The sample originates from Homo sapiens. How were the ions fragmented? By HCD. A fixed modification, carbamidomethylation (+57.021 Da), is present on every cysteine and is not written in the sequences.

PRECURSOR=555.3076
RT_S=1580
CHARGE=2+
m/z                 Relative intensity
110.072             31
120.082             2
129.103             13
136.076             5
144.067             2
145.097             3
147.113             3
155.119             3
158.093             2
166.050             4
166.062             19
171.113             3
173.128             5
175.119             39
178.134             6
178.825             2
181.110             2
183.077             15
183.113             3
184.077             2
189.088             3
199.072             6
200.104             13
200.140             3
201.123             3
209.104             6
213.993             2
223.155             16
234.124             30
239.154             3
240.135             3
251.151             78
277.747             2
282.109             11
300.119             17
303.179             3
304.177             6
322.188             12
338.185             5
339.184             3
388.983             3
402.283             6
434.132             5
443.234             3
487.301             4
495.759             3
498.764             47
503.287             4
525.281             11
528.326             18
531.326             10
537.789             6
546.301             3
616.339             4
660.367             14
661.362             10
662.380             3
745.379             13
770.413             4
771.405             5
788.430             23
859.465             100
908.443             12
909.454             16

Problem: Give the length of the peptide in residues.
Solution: 9 residues long.

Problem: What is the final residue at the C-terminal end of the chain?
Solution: Arginine (R).

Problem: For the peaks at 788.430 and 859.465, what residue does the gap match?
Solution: The gap is 71.035, which matches alanine (A), residue mass 71.037.

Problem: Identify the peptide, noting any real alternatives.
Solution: LHAQEEVKR
Chance of being right: 99%

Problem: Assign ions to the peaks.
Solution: 110.072 = Imm-H, 158.093 = y_1-NH3, 175.119 = y_1, 181.110 = internal HA-CO, 200.104 = internal AQ, 209.104 = internal HA, 223.155 = a_2, 251.151 = b_2, 304.177 = b_3-H2O, 322.188 = b_3, 402.283 = y_3, 498.764 = y_8^2, 531.326 = y_4, 546.301 = p-H2O^2, 660.367 = y_5, 770.413 = y_6-H2O, 771.405 = y_6-NH3, 788.430 = y_6, 859.465 = y_7

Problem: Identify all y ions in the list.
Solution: y1, y3, y4, y5, y6, y7 and y8.

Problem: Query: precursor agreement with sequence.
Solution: The m/z should be 555.3067 in theory, so the error is +1.6 ppm.